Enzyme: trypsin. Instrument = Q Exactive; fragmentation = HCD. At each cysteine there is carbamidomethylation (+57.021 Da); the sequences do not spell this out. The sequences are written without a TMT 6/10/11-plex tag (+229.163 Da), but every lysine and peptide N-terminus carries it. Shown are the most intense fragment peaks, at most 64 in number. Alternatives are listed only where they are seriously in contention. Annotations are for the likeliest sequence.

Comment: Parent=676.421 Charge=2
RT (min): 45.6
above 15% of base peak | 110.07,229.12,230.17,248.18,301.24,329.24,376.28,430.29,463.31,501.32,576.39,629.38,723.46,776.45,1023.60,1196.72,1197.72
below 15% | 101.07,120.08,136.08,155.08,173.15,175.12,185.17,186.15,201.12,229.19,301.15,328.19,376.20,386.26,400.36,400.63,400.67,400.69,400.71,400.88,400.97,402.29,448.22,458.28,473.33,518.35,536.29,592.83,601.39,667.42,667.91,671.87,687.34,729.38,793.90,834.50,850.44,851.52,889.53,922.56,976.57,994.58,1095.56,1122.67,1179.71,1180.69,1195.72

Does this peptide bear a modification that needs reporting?
Modifications to report: none.

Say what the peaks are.
230.17 → cleaved tag
329.24 → b(1)
463.31 → y(2)
376.28 → y(1)
301.24 → a(1)
629.38 → b(4)
776.45 → b(5)
1023.60 → y(7)
576.39 → y(3)
430.29 → b(2)
723.46 → y(4)
501.32 → b(3)
851.52 → y(5)
667.91 → p-NH3^2
922.56 → y(6)
889.53 → b(6)
667.42 → p-H2O^2
601.39 → a(4)
120.08 → F immonium
101.07 → Q immonium
976.57 → b(7)
473.33 → a(3)
448.22 → int TAQF
201.12 → int IS
834.50 → y(5)-NH3
402.29 → a(2)
301.15 → int TAQ

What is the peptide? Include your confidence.
VTAQFISK
Estimated confidence: 99%
Alternative assignments: none

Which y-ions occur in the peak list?
y1, y2, y3, y4, y5, y6 and y7.